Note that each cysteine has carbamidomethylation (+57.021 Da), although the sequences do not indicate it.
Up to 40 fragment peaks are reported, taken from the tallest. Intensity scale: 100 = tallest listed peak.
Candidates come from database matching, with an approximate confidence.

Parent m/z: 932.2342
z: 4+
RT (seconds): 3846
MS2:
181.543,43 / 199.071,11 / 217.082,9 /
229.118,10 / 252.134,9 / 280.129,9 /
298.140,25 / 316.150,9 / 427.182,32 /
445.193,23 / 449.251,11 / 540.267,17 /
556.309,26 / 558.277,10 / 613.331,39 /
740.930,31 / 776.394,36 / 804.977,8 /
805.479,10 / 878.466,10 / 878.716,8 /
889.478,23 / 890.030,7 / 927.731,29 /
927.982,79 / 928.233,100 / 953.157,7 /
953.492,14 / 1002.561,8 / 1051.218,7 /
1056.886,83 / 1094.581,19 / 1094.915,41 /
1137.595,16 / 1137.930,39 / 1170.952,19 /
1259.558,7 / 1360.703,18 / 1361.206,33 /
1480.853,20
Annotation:
556.309	y6
613.331	y7
776.394	y8
889.478	y9
1002.561	y10
1480.853	y15
740.930	y15^2
804.977	y16^2
890.030	y18^2
1360.703	y25^2
953.157	y26^3
1056.886	y29^3
1094.581	y30^3
1137.595	y31^3
217.082	b2
316.150	b3
445.193	b4
558.277	b5
199.071	b2-18
298.140	b3-18
427.182	b4-18
540.267	b5-18
927.731	parent-18^4
927.982	parent-17^4
229.118	internal VE
252.134	internal GPP
449.251	internal PLTH
805.479	y16^2 13C
928.233	parent-17^4 13C
953.492	y26^3 13C
1094.915	y30^3 13C
1137.930	y31^3 13C
1361.206	y25^2 13C
Best hit: ESVELPLTHPEYYEEMGIKPPKGVILYGPPGTGK
P(correct): 90%
Could also be: nothing close
Formula: C172H265N39O51S
Error: +0.4 ppm
Bond coverage: 14 of 33
Protein: 26S proteasome regulatory subunit 4 (PSMC1, P62191)
Observed mass: 3724.908 Da

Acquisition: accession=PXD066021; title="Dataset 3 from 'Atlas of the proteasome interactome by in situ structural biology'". Origin (species): Homo sapiens. Proteasomes in HCT116 cells with a biotin-tagged RPN11 subunit were crosslinked in situ with SDA and UV light. Crosslinked proteasomes were pulled down and analysed by crosslinking mass spectrometry to map interactions. Crosslinked peptides were enriched by size-exclusion and strong cation exchange fractionation. Recorded for this sample: strain: HCT116; material: cells; genotype: RPN11 biotin-TEV tagged knock-in; treatment: in situ SDA UV crosslinking. Protein digestion was performed with trypsin. The instrument was Orbitrap Eclipse.